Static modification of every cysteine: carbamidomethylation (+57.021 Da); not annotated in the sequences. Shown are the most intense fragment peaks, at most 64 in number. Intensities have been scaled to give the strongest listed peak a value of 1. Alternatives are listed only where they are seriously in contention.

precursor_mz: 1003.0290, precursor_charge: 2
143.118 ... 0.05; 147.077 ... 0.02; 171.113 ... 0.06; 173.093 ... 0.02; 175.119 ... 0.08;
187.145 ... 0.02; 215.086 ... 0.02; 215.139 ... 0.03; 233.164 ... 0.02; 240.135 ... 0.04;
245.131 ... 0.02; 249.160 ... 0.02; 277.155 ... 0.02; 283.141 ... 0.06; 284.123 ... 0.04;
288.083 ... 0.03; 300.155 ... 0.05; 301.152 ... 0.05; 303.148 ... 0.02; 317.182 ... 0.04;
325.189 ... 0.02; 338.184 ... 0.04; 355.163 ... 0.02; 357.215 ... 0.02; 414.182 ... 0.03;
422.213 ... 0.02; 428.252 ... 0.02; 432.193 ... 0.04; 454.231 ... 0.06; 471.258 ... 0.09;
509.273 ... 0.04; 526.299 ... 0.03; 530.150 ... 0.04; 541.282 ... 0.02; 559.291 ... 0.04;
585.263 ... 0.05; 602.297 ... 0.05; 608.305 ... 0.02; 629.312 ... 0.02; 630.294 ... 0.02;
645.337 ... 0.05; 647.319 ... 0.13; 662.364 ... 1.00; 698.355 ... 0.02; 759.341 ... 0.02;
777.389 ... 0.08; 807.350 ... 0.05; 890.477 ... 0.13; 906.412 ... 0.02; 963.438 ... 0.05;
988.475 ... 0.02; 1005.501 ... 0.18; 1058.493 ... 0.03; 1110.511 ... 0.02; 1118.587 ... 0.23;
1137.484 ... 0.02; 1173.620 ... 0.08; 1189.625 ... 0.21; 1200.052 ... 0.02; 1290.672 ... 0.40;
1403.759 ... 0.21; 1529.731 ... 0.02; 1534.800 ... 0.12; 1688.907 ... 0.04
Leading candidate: AVEK(carb)MITALDLDPNLYR (0.90)
Molecular formula: C88H145N23O28S | Calculated monoisotopic mass: 2004.0350 Da | Matched intensity: 77% | Cleavages seen: 13 of 16 | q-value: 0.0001 | Measured neutral mass: 2004.043 Da
Interpreted peaks: 662.364 = y5, 1290.672 = y11, 1118.587 = y9, 1403.759 = y12, 1189.625 = y10, 1005.501 = y8, 890.477 = y7, 1534.800 = y13, 471.258 = b4, 175.119 = y1, 777.389 = y6, 454.231 = b4-NH3, 283.141 = int. EK(carb)-H2O, 171.113 = b2, 143.118 = a2, 645.337 = y5-NH3, 300.155 = b3, 301.152 = int. EK(carb), 602.297 = b5, 338.184 = y2, 432.193 = int. EK(carb)M, 414.182 = int. EK(carb)M-H2O, 215.139 = int. IT, 325.189 = int. PNL, 249.160 = int. LY-CO, 988.475 = y8-NH3, 245.131 = int. MI, 277.155 = int. LY, 187.145 = int. IT-CO, 698.355 = b6-NH3, 303.148 = int. K(carb)M, 173.093 = int. TA

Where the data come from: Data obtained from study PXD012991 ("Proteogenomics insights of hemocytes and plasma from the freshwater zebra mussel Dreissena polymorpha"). Material from Dreissena polymorpha was analysed. Peptides were generated by digestion with trypsin. Which instrument? Q Exactive.